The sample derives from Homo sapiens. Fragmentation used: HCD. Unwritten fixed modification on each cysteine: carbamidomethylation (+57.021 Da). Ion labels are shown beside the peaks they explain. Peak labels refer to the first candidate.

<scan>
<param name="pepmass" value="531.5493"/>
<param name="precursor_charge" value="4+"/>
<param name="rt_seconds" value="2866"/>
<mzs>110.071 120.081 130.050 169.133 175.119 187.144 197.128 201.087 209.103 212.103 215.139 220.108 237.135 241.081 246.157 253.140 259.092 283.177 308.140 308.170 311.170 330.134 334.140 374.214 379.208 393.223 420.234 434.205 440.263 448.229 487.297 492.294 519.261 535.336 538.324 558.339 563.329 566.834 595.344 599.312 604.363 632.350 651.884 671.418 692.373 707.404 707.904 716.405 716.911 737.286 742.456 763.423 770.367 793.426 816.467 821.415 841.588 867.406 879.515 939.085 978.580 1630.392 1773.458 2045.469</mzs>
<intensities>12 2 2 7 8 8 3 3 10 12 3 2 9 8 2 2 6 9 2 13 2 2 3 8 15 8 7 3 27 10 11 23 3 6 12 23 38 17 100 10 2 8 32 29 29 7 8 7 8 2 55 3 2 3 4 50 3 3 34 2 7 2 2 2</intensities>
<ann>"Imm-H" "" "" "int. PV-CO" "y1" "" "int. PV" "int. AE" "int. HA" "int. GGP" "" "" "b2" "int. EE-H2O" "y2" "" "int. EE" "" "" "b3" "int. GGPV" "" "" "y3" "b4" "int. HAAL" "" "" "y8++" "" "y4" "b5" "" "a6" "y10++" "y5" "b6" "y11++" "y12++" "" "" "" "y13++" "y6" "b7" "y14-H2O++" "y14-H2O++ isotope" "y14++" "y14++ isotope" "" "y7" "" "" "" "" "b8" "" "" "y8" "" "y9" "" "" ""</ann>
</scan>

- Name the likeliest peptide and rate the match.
  VHAALAEELGGPVHALAIQAR, 99%

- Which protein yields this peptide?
  BolA-like protein 1 (BOLA1, Q9Y3E2), residues 89 to 109.